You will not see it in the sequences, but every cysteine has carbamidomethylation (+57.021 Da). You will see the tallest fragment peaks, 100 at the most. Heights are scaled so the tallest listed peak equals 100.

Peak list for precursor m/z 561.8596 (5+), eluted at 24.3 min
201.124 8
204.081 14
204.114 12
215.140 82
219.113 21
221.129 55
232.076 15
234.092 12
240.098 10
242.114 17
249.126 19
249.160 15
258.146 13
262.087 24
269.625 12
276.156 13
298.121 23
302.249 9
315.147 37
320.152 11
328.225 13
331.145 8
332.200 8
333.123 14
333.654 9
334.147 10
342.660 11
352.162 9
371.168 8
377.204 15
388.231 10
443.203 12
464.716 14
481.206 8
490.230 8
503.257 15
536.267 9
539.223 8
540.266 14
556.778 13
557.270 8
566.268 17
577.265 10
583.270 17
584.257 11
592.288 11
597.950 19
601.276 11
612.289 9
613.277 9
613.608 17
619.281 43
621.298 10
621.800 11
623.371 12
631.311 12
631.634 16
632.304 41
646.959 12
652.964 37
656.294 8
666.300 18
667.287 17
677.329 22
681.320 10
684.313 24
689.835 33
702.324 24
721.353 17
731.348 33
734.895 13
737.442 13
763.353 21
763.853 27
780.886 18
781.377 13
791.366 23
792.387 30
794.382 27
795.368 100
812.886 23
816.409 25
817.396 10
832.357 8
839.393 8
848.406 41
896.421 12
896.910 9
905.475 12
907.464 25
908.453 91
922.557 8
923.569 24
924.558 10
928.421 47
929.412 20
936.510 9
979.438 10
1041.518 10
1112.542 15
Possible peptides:
1. WQQGTTFTCAVM[Oxidation]HEALHNHYTEK	very strong, 99%
PTMs: oxidation on M12 | Chemical formula: C122H177N35O38S2 | Theoretical neutral mass: 2804.2435 Da | Backbone bonds with an ion: 19 of 22 | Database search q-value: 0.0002 | Measured neutral mass: 2804.262 Da
Identified fragments:
928.421	y7
619.281	y15+++
848.406	y14++
652.964	y16+++
315.147	b2
731.348	y12-CH4SO++
689.835	y11++
763.853	y12++ M+1
816.409	y14-CH4SO++
702.324	b6
684.313	b6-H2O
298.121	b2-NH3
791.366	y6
812.886	y13++
677.329	y5
763.353	y12++
780.886	y13-CH4SO++
583.270	b5-H2O
377.204	y3
1112.542	y9
333.123	TCA internal
464.716	y7++
540.266	y4
276.156	y2
556.778	y9++
258.146	y2-H2O
443.203	b3
601.276	b5
621.800	y10++ M+1
584.257	b5-NH3
681.320	y11-NH3++
1041.518	y8
621.298	y10++
612.289	y10-H2O++
832.357	b7-NH3
839.393	y14-H2O++
331.145	CAV internal

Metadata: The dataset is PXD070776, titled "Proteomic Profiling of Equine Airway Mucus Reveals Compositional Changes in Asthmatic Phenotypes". Species: Equus caballus. Alcian Blue precipitation of mucus from cell-free BALF, resolubilisation, dialysis, FASP with Lys-C/trypsin digestion, C18 StageTip desalting; nano-LC (PepMap C18, 50 cm) on Q Exactive HF, data-dependent top-15, label-free quantification. Sample conditions: material: airway mucus from bronchoalveolar lavage fluid; extract: Alcian Blue precipitated mucus pellet, FASP tryptic digest. Proteins were cut into peptides with trypsin. MS instrument: Q Exactive HF | fragmentation: HCD.